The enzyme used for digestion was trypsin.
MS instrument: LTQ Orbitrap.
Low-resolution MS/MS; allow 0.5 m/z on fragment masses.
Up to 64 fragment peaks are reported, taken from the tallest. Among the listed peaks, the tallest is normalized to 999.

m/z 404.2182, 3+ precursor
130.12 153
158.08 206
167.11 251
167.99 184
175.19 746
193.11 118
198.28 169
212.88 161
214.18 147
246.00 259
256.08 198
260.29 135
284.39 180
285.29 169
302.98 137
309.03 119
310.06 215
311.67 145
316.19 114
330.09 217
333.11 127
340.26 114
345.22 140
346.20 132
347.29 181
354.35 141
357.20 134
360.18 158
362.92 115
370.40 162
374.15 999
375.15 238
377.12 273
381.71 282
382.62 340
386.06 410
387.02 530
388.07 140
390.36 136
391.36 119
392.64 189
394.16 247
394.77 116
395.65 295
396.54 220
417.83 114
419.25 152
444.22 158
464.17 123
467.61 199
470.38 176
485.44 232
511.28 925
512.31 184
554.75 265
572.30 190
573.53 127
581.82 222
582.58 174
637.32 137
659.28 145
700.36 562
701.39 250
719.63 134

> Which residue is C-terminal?
R, that is, arginine.

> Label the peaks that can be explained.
{"y(1)": 175.19, "y(3)": 374.15, "y(4)": 511.28, "b(1)": 214.18, "b(5)": 572.30, "b(6)": 700.36, "b(7)²⁺": 419.25, "y(1)-NH3": 158.08, "y(3)-NH3": 357.20, "y(3) iso1": 375.15, "y(4) iso1": 512.31, "b(6) iso1": 701.39}

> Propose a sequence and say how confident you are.
[+57.0215]-RALSSQHQAR
Probability: 85%